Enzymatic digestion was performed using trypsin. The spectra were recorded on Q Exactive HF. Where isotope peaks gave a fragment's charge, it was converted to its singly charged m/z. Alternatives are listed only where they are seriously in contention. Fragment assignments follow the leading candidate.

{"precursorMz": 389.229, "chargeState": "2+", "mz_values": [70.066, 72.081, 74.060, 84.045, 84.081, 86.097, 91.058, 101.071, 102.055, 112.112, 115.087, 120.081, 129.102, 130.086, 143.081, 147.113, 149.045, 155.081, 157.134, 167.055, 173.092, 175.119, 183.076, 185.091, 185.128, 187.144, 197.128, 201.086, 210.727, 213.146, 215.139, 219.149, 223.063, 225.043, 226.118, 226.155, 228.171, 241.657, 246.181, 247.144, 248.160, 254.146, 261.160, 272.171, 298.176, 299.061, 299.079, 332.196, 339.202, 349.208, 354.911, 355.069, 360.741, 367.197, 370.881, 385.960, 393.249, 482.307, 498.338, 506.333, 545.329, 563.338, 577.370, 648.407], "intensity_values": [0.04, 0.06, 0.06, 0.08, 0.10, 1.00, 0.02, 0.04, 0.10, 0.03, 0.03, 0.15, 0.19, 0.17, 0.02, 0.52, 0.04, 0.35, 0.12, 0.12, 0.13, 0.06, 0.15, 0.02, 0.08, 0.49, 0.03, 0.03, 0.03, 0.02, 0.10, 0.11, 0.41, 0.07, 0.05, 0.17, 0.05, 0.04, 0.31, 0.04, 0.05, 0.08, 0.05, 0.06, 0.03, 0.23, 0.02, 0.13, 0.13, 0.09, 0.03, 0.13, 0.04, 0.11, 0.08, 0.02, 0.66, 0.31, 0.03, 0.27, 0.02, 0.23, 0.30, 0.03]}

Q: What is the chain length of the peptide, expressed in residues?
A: 7 amino acid residues.

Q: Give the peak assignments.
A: y1 147.113, y2 246.181, y3 393.249, y4 506.333, y5 577.370, y6 648.407, b2 201.086, y1-18 129.102, y1-17 130.086, y2-18 228.171, b2-18 183.076, b4-18 367.197, a1 102.055, a2 173.092, internal AA-28 115.087, internal AA 143.081, internal AL-28 157.134, internal AL 185.128, internal FV-28 219.149, internal FV 247.144, internal LF 261.160, internal ALF 332.196, Imm-V 72.081, Imm-E-18 84.045, Imm-K-17 84.081, Imm-L/I 86.097, Imm-F 120.081

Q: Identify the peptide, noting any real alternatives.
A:
#1 EAALFVK: 99%

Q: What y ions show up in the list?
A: y1, y2, y3, y4, y5 and y6.

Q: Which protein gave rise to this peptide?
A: Peptidase (NVIE_000010, A0A060HLW8), residues 47 to 53.

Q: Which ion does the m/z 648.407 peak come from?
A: The peak at m/z 648.407 comes from y6, that is, the last 6 residues (AALFVK), charge 1+.

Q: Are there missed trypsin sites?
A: Missed cleavages: none.